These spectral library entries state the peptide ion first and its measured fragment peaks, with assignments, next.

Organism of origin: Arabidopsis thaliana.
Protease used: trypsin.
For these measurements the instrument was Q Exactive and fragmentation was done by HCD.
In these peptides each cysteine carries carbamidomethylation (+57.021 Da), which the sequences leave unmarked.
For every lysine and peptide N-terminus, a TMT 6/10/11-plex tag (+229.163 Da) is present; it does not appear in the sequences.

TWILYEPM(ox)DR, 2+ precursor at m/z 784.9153
110.073(74)
120.083(128)
136.078(130) = imm. Y
173.132(75)
175.122(572) = y1+
199.075(72)
201.091(141)
217.085(78)
226.720(551)
230.173(780) = tag ion
248.185(182)
270.113(76)
301.250(87)
303.229(153) = a1+
329.245(181)
331.222(312) = b1+
359.218(172)
376.283(259)
416.277(83)
442.211(70)
453.218(108)
470.243(288) = y4-CH4SO+
472.305(114)
487.318(150)
517.302(271) = b2+
544.336(579)
576.309(66)
576.812(84)
585.306(92)
585.820(97)
629.426(152)
630.397(222) = b3+
631.390(210)
657.422(683)
668.391(80)
672.402(73)
718.922(79)
725.450(77)
728.462(514)
743.475(232) = b4+
752.916(114) = precursor-CH4SO++
753.422(999)
754.447(161)
786.549(469)
838.510(101)
857.500(342)
858.517(148)
874.540(69)
876.454(67)
879.554(115)
906.543(69) = b5+
907.545(151)
921.542(83)
972.542(111)
989.517(105)
1035.597(68) = b6+
1036.594(190)
1175.625(138)
1276.683(81)
1347.740(106)
1348.702(304)
1350.748(140)
1351.729(80)
1352.762(91)
Reliability: 99%